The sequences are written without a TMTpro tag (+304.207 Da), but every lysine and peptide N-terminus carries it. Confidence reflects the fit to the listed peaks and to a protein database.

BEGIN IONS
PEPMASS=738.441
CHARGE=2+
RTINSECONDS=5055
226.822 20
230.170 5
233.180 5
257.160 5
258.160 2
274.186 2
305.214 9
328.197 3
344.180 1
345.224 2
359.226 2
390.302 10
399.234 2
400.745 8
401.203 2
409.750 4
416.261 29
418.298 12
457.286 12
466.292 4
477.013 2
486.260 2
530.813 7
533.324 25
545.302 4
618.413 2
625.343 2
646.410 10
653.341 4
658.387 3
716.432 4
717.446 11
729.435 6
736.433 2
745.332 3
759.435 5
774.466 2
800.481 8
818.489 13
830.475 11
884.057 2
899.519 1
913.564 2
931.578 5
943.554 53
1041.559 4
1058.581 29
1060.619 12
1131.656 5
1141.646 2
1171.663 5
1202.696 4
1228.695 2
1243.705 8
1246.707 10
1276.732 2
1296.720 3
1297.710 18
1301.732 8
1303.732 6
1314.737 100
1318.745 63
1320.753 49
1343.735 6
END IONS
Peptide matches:
1) IDIATLEAAVR, 99%
Modifications: only the fixed ones
Theoretical neutral mass: 1474.8680 Da
Intensity explained: 44%
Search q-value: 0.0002
Observed mass: 1474.867 Da
Residues the ladder does not order: V10-R11
Annotated peaks:
- 274.19: y2
- 345.22: y3
- 416.26: y4
- 545.30: y5
- 658.39: y6
- 759.44: y7
- 830.48: y8
- 943.55: y9
- 1058.58: y10
- 418.30: b1
- 533.32: b2
- 646.41: b3
- 717.45: b4
- 818.49: b5
- 931.58: b6
- 1060.62: b7
- 1131.66: b8
- 1202.70: b9
- 257.16: y2-17
- 328.20: y3-17
- 399.23: y4-17
- 1041.56: y10-17
- 800.48: b5-18
- 913.56: b6-18
- 390.30: a1
- 618.41: a3
- 729.44: parent-18^2
- 344.18: int TLE
- 401.20: int DIAT
- 305.21: cleaved tag

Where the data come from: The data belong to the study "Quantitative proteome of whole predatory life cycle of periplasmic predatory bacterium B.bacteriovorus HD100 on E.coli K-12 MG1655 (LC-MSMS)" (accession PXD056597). organism=Bdellovibrio bacteriovorus HD100. Recorded for this sample: strain: HD100 and K-12 MG1655; material: cell pellet; genotype: wild type; medium: Ca/HEPES buffer. Digestion was done with trypsin. Instrument = Orbitrap Fusion Lumos.